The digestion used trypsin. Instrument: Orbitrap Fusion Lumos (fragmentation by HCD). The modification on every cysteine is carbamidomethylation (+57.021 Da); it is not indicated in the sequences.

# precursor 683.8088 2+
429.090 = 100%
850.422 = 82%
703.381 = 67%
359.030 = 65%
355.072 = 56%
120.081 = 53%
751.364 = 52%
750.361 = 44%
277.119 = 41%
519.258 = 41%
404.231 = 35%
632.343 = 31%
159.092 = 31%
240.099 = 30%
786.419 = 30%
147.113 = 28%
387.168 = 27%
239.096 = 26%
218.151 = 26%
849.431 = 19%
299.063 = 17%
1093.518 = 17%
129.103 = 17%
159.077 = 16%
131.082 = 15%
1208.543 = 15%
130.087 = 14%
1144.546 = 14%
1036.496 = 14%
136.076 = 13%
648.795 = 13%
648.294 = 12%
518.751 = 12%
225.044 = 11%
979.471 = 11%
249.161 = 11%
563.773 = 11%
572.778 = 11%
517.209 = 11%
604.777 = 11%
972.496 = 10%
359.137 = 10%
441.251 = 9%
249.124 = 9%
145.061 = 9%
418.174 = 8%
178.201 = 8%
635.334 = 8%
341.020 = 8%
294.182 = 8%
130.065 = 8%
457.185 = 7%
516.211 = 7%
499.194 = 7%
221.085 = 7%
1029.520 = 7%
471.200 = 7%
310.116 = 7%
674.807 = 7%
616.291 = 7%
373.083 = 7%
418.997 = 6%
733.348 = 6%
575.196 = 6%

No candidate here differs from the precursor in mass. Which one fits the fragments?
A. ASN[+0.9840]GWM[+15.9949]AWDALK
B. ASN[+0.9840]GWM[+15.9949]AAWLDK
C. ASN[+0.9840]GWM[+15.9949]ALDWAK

Option C, ASN[+0.9840]GWM[+15.9949]ALDWAK. Matched b and y ions stand at 12 for A, 12 for B and 15 for C.

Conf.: confident
Identified fragments: 129.10 y1-18 | 130.09 y1-17 | 131.08 a2 | 147.11 y1 | 159.08 b2 | 159.09 immonium W | 218.15 y2 | 359.14 int(N[+0.9840]GW) | 404.23 y3 | 499.19 b5-18 | 517.21 b5 | 518.75 y8^2 | 519.26 y4 | 572.78 y10-64^2 | 604.78 y10^2 | 616.29 y11-64^2 | 632.34 y5 | 648.29 y11^2 | 648.80 y11^2 M+1 | 674.81 p-18^2 | 703.38 y6 | 786.42 y7-64 | 850.42 y7 | 972.50 y8-64 | 1029.52 y9-64 | 1036.50 y8 | 1093.52 y9 | 1144.55 y10-64 | 1208.54 y10